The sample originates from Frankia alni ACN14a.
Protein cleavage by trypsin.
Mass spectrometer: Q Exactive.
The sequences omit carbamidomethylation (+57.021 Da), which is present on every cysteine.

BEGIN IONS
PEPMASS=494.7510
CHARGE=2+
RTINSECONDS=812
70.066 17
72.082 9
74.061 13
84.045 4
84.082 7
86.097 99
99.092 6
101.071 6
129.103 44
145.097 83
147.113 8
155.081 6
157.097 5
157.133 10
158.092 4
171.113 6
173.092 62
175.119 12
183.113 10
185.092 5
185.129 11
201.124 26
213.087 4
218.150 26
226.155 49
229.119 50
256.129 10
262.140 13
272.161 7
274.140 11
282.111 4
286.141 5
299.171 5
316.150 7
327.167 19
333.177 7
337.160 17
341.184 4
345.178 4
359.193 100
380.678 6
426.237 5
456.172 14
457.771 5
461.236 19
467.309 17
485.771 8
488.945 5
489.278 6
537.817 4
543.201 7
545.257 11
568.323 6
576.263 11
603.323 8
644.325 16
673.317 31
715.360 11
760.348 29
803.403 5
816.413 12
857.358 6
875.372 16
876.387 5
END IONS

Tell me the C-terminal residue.
D = aspartate.

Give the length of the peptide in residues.
A total of 10 residues.

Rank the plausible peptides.
1. TATAVADPKD, probability 99%

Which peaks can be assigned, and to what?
{"262.140": "y2", "359.193": "y3", "545.257": "y5", "644.325": "y6", "715.360": "y7", "816.413": "y8", "173.092": "b2", "274.140": "b3", "345.178": "b4", "341.184": "y3-18", "155.081": "b2-18", "256.129": "b3-18", "327.167": "b4-18", "426.237": "b5-18", "74.061": "a1", "145.097": "a2", "272.161": "int TAV", "286.141": "int VAD", "70.066": "imm. P", "72.082": "imm. V", "84.082": "imm. K-17"}
Likely also present: IDSPDGADAK, charge 2, m/z 494.73; its peaks: y1 147.113, y2 218.150, b2 229.119, b3 316.150, y3 333.177, y5 461.236, y6 576.263, y7 673.317, y8 760.348, y9 875.372